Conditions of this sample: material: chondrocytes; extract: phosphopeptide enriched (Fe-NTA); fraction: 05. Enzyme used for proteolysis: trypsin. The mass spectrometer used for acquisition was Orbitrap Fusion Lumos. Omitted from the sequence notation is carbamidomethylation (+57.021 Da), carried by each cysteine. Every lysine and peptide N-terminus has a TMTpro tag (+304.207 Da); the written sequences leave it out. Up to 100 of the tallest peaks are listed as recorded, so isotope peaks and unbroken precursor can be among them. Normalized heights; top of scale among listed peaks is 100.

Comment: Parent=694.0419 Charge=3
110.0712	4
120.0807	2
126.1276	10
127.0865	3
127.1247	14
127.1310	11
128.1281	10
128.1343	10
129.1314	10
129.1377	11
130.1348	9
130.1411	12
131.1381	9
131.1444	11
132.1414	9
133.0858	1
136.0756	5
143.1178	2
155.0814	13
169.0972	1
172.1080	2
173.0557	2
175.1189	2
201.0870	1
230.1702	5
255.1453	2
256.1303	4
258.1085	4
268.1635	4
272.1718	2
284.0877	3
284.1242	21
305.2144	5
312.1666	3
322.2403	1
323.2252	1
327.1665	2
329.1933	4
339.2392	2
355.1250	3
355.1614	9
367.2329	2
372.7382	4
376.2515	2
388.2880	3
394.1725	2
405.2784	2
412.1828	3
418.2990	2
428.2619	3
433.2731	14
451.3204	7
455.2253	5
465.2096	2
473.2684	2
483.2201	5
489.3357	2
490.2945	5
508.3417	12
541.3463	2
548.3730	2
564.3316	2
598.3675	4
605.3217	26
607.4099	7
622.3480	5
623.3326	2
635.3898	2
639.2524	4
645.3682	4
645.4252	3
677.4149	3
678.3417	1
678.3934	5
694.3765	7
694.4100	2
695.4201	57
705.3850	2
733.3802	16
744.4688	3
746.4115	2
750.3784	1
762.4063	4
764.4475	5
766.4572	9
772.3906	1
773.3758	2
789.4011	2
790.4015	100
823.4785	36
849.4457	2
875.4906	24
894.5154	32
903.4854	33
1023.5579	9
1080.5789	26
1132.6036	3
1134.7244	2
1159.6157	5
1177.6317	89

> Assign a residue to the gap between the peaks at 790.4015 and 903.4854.
The gap amounts to 113.0839; the matching residue is leucine or isoleucine (L/I) at residue mass 113.0841.

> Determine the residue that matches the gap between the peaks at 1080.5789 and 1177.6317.
The separation is 97.0528, consistent with proline (P) at residue mass 97.0528.

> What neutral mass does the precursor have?
A neutral mass of 2079.104 Da follows from (m/z − 1.00728) × 3.

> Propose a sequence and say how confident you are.
* QGDQGIPGEAGAPGLVGPR (very strong)

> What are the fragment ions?
reporter = 126.13; int(PG-CO) = 127.09; reporter = 127.12; reporter = 127.13; reporter = 128.13; reporter = 128.13; reporter = 129.13; reporter = 129.14; reporter = 130.13; reporter = 130.14; reporter = 131.14; reporter = 131.14; reporter = 132.14; int(PG) = 155.08; int(AP) = 169.10; int(GD) = 173.06; y1 = 175.12; int(EA) = 201.09; y2-NH3 = 255.15; int(GEA) = 258.11; int(GIP) = 268.16; y2 = 272.17; int(PGE) = 284.12; tag ion = 305.21; y3-NH3 = 312.17; y3 = 329.19; int(PGEA) = 355.16; int(PGLV) = 367.23; a1 = 405.28; int(PGEAG) = 412.18; y4 = 428.26; b1 = 433.27; b2-NH3 = 473.27; int(PGEAGA) = 483.22; b2 = 490.29; y5 = 541.35; y6 = 598.37; b3 = 605.32; y7-NH3 = 678.39; a4 = 705.39; b4 = 733.38; a5 = 762.41; y8 = 766.46; b5-H2O = 772.39; b5-NH3 = 773.38; b5 = 790.40; y9 = 823.48; a6 = 875.49; y10 = 894.52; b6 = 903.49; y11 = 1023.56; y12 = 1080.58; y13-H2O = 1159.62; y13 = 1177.63

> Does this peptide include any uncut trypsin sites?
The peptide contains none.